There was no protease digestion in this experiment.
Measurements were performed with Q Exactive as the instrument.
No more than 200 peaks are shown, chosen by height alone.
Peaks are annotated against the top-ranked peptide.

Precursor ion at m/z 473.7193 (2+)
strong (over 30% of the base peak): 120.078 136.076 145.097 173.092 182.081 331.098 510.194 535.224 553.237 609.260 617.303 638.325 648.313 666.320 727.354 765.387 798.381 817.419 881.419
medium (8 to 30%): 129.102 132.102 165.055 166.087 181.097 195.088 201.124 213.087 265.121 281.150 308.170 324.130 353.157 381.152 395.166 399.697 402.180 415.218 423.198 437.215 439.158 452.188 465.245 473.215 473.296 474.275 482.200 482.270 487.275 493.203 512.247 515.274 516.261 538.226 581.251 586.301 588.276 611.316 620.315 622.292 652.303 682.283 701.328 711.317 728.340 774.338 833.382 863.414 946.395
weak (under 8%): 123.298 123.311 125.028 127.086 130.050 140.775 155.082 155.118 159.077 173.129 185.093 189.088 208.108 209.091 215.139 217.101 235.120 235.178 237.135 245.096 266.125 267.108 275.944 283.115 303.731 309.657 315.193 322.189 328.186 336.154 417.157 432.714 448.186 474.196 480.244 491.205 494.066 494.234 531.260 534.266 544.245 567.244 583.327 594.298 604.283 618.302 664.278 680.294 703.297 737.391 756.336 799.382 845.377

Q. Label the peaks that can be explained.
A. y1 166.087, y4 531.260, y5 588.276, y6 703.297, y7 774.338, y8 845.377, y8^2 423.198, b2 173.092, b6 553.237, b7 682.283, y7-H2O 756.336, b2-H2O 155.082, b6-H2O 535.224, b7-H2O 664.278, a2 145.097, int. GHE 324.130, int. ADGH 381.152, int. DGHE 439.158, imm(F) 120.078

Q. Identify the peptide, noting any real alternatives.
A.
* TAADGHEVF (99%)

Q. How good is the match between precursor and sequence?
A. From the calculated m/z, 473.7169, an error of +5.1 ppm follows.

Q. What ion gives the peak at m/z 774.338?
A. Peak at m/z 774.338, assigned y7: the last 7 residues (ADGHEVF), charge 1+.

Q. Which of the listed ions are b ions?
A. b2, b6 and b7.